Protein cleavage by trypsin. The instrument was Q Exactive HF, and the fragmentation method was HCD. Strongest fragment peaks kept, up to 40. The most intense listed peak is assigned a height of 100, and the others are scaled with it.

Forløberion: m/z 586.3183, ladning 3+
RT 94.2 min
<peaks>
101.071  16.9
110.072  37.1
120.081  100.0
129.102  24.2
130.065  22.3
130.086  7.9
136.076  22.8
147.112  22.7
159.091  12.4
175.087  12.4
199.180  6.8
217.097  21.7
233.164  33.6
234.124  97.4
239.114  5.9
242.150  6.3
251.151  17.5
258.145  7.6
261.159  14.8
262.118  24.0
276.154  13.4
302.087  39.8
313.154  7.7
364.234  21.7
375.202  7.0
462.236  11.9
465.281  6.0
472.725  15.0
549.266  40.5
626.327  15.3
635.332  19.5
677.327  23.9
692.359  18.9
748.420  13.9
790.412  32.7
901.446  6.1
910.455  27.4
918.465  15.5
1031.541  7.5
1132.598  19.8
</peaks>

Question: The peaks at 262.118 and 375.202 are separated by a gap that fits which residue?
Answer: gap=113.084; residue=leucine or isoleucine (L/I); residue mass=113.084

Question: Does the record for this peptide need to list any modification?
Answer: No modification to report.

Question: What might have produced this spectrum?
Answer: {"NFLLHTLQLQSWEK": 0.99}

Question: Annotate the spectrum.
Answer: 101.071 (imm(Q)), 110.072 (imm(H)), 120.081 (imm(F)), 129.102 (y1-H2O), 130.086 (y1-NH3), 147.112 (y1), 159.091 (imm(W)), 233.164 (FL-CO internal), 234.124 (a2), 239.114 (HT internal), 242.150 (LQ internal), 251.151 (LH internal), 258.145 (y2-H2O), 261.159 (FL internal), 262.118 (b2), 276.154 (y2), 364.234 (LLH internal), 375.202 (b3), 462.236 (y3), 465.281 (LLHT internal), 549.266 (y4), 626.327 (y10-H2O²⁺), 635.332 (y10²⁺), 677.327 (y5), 748.420 (y12²⁺), 790.412 (y6), 901.446 (y7-NH3), 918.465 (y7), 1031.541 (y8), 1132.598 (y9)

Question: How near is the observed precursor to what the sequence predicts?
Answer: The mass error is +1.3 ppm, as the calculated m/z is 586.3175.

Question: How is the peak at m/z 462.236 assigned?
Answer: The peak at m/z 462.236 is assigned to y3, which represents the last 3 residues (WEK), charge 1+.

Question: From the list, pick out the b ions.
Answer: b2 and b3.